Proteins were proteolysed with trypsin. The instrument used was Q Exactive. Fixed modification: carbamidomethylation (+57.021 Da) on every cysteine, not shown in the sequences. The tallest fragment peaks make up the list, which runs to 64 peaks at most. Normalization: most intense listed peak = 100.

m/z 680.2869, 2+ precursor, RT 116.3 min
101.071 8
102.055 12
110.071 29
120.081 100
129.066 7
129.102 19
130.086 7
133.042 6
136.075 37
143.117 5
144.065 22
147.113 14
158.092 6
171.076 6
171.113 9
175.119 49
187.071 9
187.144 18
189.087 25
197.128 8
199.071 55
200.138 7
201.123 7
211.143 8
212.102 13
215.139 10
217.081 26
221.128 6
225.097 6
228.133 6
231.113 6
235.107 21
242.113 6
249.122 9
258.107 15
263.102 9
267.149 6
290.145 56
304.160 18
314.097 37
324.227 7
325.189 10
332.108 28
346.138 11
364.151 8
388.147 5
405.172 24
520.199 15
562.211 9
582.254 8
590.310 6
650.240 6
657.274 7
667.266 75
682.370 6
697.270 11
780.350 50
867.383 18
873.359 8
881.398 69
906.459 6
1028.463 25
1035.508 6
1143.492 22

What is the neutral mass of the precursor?
1358.559 Da [(m/z − 1.00728) × 2].

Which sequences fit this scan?
#1 DTDFTIFDDDR | 99%

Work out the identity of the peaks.
175.119 -> y1+; 290.145 -> y2+; 405.172 -> y3+; 520.199 -> y4+; 667.266 -> y5+; 780.350 -> y6+; 881.398 -> y7+; 1028.463 -> y8+; 1143.492 -> y9+; 217.081 -> b2+; 332.108 -> b3+; 158.092 -> y1-NH3+; 388.147 -> y3-NH3+; 650.240 -> y5-NH3+; 199.071 -> b2-H2O+; 314.097 -> b3-H2O+; 562.211 -> b5-H2O+; 189.087 -> a2+; 187.144 -> internal TI-CO; 197.128 -> internal TI-H2O; 215.139 -> internal TI; 221.128 -> internal FT-CO; 231.113 -> internal FT-H2O; 235.107 -> internal DF-CO; 249.122 -> internal FT; 263.102 -> internal DF; 346.138 -> internal TDF-H2O; 364.151 -> internal TDF; 120.081 -> immonium F

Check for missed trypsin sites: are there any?
No, none.